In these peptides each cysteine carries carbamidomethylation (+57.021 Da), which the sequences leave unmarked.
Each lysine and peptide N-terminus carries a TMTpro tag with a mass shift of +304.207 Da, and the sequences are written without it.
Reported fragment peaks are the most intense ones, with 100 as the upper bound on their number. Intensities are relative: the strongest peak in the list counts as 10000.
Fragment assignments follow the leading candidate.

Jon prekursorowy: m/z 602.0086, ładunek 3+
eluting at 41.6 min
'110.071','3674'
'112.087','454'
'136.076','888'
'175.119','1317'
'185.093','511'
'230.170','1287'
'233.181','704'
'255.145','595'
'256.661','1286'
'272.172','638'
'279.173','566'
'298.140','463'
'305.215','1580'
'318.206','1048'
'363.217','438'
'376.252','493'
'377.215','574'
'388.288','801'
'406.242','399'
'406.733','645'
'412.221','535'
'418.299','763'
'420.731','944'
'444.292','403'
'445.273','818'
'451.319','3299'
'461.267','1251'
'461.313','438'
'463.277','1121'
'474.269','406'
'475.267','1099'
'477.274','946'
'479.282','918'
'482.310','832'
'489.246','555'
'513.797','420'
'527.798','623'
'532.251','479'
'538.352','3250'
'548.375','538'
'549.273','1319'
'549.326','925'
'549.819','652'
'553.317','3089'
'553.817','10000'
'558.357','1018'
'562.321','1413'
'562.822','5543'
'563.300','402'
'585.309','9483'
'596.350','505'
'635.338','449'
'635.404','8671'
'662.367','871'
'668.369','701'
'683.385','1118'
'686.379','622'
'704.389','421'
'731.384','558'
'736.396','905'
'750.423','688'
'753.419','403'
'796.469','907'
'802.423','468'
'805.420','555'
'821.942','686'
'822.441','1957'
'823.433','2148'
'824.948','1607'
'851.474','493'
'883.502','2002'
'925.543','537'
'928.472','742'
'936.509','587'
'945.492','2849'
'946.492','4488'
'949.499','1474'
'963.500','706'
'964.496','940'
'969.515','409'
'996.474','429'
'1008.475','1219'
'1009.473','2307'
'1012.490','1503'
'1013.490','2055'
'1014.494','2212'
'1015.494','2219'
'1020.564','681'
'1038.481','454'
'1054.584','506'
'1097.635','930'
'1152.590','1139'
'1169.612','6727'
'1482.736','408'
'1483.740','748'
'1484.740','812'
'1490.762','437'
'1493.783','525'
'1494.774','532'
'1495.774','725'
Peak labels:
b_7++: 585.309
y_3: 635.404
b_7: 1169.612
y_1: 451.319
y_2: 538.352
b_4-NH3: 823.433
b_4-H2O: 822.441
intact tag: 305.215
b_7-NH3: 1152.590
y_3++: 318.206
b_5++: 477.274
b_4++: 420.731
b_3-NH3: 736.396
Imm-Y: 136.076
b_6++: 527.798
b_5-NH3: 936.509
b_3++: 377.215
b_4-NH3++: 412.221
b_6: 1054.584
y_5: 851.474
Imm-R-NH3: 112.087
b_1: 461.313
y_6-NH3++: 474.269
b_3: 753.419
Candidate: RYESLTDPSK (99%)
Modified residues: only the fixed ones; Molecular formula: C67[13C]14H132N16[15N]4O25; Calculated monoisotopic mass: 1803.0024 Da; Share of listed intensity explained: 35%; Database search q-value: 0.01; Measured neutral mass: 1803.004 Da; Order not shown by the fragments: Y2-E3

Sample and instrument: The sample material stems from Homo sapiens. Sample details: strain: HEC-50B; material: cells; time: 12 days culture; extract: phosphopeptides (Fe-NTA enrichment); mixed conditions: wild type and MAPK14 knockout, 2D monolayer and 3D spheroid; fraction: 2. Proteolytic enzyme: trypsin. Precursors were fragmented using HCD; instrument: Orbitrap Exploris 480.